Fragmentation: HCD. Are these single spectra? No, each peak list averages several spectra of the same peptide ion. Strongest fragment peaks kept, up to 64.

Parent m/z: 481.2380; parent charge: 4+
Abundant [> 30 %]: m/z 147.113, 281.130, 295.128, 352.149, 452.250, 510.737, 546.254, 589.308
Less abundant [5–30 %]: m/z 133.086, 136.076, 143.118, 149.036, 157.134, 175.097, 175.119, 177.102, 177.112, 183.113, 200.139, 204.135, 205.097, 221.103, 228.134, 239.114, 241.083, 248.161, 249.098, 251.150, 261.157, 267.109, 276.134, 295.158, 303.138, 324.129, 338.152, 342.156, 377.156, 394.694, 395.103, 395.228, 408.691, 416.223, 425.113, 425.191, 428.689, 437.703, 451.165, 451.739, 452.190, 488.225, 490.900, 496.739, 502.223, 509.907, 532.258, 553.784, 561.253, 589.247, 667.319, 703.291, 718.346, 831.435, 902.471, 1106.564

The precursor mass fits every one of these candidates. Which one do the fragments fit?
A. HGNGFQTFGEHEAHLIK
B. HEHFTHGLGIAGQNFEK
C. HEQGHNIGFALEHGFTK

C
Number of matched b and y ions: 1 for A, 2 for B and 25 for C.

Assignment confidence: high
Fragment assignments: 147.11 (y1) | 248.16 (y2) | 395.23 (y3) | 452.25 (y4) | 589.31 (y5) | 295.16 (y5++) | 718.35 (y6) | 831.44 (y7) | 416.22 (y7++) | 902.47 (y8) | 451.74 (y8++) | 1106.56 (y10) | 553.78 (y10++) | 267.11 (b2) | 452.19 (b4) | 589.25 (b5) | 295.13 (b5++) | 703.29 (b6) | 352.15 (b6++) | 408.69 (b7++) | 510.74 (b9++) | 546.25 (b10++) | 667.32 (b12++) | 490.90 (b13+++) | 509.91 (b14+++) | 249.10 (b2-H2O) | 377.16 (b3-H2O) | 428.69 (b8-NH3++) | 502.22 (b9-NH3++) | 239.11 (a2) | 561.25 (a5) | 177.10 (GF-CO internal) | 200.14 (NI-CO internal) | 205.10 (GF internal) | 228.13 (NI internal) | 276.13 (GFA internal) | 324.13 (EHG internal) | 342.16 (HGF internal)